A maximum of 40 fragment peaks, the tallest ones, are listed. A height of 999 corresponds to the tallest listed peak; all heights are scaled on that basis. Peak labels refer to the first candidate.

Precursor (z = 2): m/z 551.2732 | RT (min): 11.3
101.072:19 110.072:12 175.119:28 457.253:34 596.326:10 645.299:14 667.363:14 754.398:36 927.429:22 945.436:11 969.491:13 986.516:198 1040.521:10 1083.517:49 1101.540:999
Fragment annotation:
mz,ion
175.119,y(1) +R
457.253,y(4) +PAN
986.516,y(9)
645.299,b(6)
927.429,b(9) +PAN
596.326,y(5)-NH3
667.363,y(6)-NH3
754.398,y(7)-NH3
969.491,y(9)-NH3
1101.540,parent
101.072,Q immonium
Peptide call: DSQSARPANR
Est. probability: 0.90
Mods: none
Chemical formula: C42H72N18O17
Monoisotopic mass: 1100.5323 Da
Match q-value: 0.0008
Source protein: Probable E3 ubiquitin-protein ligase HERC1 (HERC1, Q15751)
Location: 2725-2734
Precursor neutral mass: 1100.532 Da
Stretches of unproven order: S2-R6, P7-N9

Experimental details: Taxon: Homo sapiens. Sample details: extract: MHC class I immunoprecipitated peptides. Sample preparation did not include digestion with a protease. Which instrument? orbitrap.